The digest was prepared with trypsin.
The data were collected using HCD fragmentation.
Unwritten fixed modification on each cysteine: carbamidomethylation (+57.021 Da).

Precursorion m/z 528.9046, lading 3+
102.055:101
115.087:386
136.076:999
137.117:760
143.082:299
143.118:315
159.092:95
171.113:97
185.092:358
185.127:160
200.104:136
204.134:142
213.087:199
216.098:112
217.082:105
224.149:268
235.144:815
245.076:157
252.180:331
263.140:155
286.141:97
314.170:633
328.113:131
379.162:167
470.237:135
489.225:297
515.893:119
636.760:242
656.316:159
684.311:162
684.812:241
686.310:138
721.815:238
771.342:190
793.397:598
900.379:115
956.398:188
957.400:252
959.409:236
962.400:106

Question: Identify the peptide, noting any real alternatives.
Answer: AAGIDEQEN(+0.98)WHEGK
Assignment confidence: very high, 99%
Other contenders: none

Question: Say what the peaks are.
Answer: 204.134 = y2 +GK, 470.237 = y4 +HE, 656.316 = y5 +W, 771.342 = y6 +N(+0.98), 900.379 = y7 +E, 636.760 = y10++ +DEQ, 721.815 = y12++ +GI, 143.082 = b2 +AA, 200.104 = b3 +G, 115.087 = a2, 286.141 = int. GID, 102.055 = Imm-E, 159.092 = Imm-W

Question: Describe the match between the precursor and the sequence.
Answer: m/z calculated: 528.9023. Resulting error: +4.3 ppm.

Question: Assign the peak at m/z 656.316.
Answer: Ion y5 is the peak at m/z 656.316: the last 5 residues (WHEGK), charge 1+.

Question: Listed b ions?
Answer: b2 and b3.

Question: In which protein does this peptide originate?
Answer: Cytosol aminopeptidase (LAP3, P28838), residues 105 to 118.